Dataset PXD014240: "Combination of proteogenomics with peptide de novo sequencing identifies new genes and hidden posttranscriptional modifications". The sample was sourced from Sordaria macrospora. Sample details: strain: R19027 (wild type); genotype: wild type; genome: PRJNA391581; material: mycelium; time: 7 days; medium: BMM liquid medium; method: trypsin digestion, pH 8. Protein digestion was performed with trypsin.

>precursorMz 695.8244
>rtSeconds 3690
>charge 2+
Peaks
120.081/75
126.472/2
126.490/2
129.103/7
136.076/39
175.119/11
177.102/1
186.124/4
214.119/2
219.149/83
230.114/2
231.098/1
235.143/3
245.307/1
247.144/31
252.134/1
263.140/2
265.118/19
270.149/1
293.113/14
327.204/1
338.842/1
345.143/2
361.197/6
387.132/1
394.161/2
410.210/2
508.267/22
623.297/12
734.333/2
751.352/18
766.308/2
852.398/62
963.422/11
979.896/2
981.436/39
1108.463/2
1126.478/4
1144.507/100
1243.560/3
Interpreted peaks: 175.119 = y1 +R | 361.197 = y2 +W | 508.267 = y3 +F | 623.297 = y4 +D | 751.352 = y5 +Q | 852.398 = y6 +T | 981.436 = y7 +E | 1144.507 = y8 +Y | 247.144 = b2 +FV | 410.210 = b3 +Y | 734.333 = y5-NH3 | 963.422 = y7-H2O | 219.149 = a2 | 230.114 = int TQ | 231.098 = int ET | 235.143 = int VY-CO | 263.140 = int VY | 265.118 = int YE-CO | 293.113 = int YE | 345.143 = int TQD | 394.161 = int YET | 120.081 = immonium F | 136.076 = immonium Y
Candidate peptides: {"FVYETQDFWR": "99%"}
Modified residues: none
Calculated mass: 1389.6354 Da
Mass error: -0.8 ppm
Matched intensity: 93%
Backbone bonds with an ion: 8 of 9
Source protein: Mannose-1-phosphate guanyltransferase (SMACR_06963, A0A8S8ZJ48)
Protein positions: 276-285
Species: Sordaria macrospora
Observed mass: 1389.634 Da
Cleavage: one end was not made by the enzyme
Order taken from the database: F1-V2